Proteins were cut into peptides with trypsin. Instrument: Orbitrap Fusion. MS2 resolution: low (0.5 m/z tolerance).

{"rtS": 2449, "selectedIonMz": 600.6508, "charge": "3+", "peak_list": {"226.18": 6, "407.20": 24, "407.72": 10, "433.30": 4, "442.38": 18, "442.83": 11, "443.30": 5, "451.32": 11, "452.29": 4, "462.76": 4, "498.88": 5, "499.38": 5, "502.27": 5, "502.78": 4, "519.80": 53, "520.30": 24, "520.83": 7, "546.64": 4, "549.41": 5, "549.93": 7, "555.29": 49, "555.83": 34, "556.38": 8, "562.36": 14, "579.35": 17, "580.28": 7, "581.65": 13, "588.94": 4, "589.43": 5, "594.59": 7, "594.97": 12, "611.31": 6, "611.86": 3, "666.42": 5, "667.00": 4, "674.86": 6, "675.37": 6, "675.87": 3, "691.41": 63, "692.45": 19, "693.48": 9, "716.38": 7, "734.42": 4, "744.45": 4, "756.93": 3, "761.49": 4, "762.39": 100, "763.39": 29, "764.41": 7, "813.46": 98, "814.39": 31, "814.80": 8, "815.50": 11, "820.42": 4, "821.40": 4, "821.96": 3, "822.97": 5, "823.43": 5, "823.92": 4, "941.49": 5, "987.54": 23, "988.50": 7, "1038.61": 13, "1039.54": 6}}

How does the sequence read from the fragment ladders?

Precursor: m/z 600.6508; charge: 3+; neutral mass: 1798.931 Da.

y series, C-terminal end first, starting from the mass of water plus a proton (19.018):
y? 579.35: +560.33 = a gap (could be K(+304.21) + Q, in either order)
y? 716.38: +137.03 = H
y? 941.49: +225.11 = a gap (could be P + Q, in either order)
y? 1038.61: +97.12 = P
Gap from the last y ion to MH+: 761.33 = residues not identified by this step

Take a proton (1.007) as the start and read the b series from the N-terminus:
b1 433.30: +432.29 = Q with the terminal +304.21
b2 562.36: +129.06 = E
b3 691.41: +129.05 = E
b4 762.39: +70.98 = A
b6 987.54: +225.15 = a gap (could be P + Q, in either order)

Across the two ladders, b 987.54 to the complement of y 941.49: 128.08 = Q
Across the two ladders, b 987.54 to the complement of y 716.38: 97.03 = P

That gives [+304.2071]-QEEAPQPH<560.33>; these steps do not settle the rest.

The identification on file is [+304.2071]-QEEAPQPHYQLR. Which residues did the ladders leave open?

Gap 560.33 -> YQLR (560.307)
The whole peptide comes to 1798.929 Da, against 1798.931 measured.

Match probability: 99%
Peak annotations: y4 at 579.35 | y5 at 716.38 | y6²⁺ at 407.20 | y7 at 941.49 | y8 at 1038.61 | y8²⁺ at 519.80 | y9²⁺ at 555.29 | b1 at 433.30 | b2 at 562.36 | b3 at 691.41 | b4 at 762.39 | b6 at 987.54 | b10²⁺ at 756.93 | b4-H2O at 744.45 | y6 or b11²⁺ at 813.46 | precursor-H2O³⁺ at 594.97 | y4 iso1 at 580.28 | b3 iso1 at 692.45 | b4 iso1 at 763.39 | b6 iso1 at 988.50 | y8 iso1 at 1039.54